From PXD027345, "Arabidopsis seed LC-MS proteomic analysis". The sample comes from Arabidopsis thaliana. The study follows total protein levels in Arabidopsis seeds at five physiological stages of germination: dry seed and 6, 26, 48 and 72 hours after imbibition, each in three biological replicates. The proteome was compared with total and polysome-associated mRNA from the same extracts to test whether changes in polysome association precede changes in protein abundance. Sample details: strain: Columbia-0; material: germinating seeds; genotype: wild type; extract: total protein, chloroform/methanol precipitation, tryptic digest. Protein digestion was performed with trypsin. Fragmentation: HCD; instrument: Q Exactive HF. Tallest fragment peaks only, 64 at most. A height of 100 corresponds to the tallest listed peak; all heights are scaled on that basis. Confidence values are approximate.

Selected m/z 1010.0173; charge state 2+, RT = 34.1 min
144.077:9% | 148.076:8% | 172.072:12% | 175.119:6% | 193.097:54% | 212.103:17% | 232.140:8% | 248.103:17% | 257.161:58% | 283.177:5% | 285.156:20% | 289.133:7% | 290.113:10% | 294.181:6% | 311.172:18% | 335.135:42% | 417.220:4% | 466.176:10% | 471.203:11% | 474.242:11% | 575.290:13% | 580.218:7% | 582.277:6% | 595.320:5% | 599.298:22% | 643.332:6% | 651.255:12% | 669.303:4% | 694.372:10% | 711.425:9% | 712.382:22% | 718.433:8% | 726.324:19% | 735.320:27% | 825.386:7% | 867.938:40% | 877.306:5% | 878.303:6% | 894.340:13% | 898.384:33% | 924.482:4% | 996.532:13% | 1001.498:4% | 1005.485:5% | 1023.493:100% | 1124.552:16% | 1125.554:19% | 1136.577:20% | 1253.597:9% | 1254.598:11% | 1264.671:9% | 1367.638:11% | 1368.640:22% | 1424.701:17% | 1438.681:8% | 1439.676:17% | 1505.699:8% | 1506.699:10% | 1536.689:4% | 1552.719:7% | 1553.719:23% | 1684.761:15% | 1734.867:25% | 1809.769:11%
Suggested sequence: [Carbamidomethyl]-NLPNVC[Carbamidomethyl]KIPTVGSC[Carbamidomethyl]QFK
Posterior probability: 90%
Modified residues: carbamidomethylation on the N-terminus, carbamidomethylation on C6 and carbamidomethylation on C14; Molecular formula: C87H143N25O26S2; Intensity explained: 45%; Precursor neutral mass: 2018.020 Da; Order not shown by the fragments: P3-V5, P9-T10, S13-Q15, F16-K17
Ion assignments: 144.077: a1, 172.072: b1, 257.161: a2, 285.156: b2, 294.181: y2, 311.172: int PNV, 471.203: int PNVC[Carbamidomethyl], 595.320: b5, 599.298: int PNVC[Carbamidomethyl]K, 669.303: y5, 712.382: int PNVC[Carbamidomethyl]KI, 726.324: y6, 825.386: y7, 867.938: y15^2+, 924.482: y16^2+, 996.532: b8, 1001.498: p-NH3^2+, 1005.485: y9-H2O, 1023.493: y9, 1136.577: y10, 1264.671: y11, 1424.701: y12, 1734.867: y15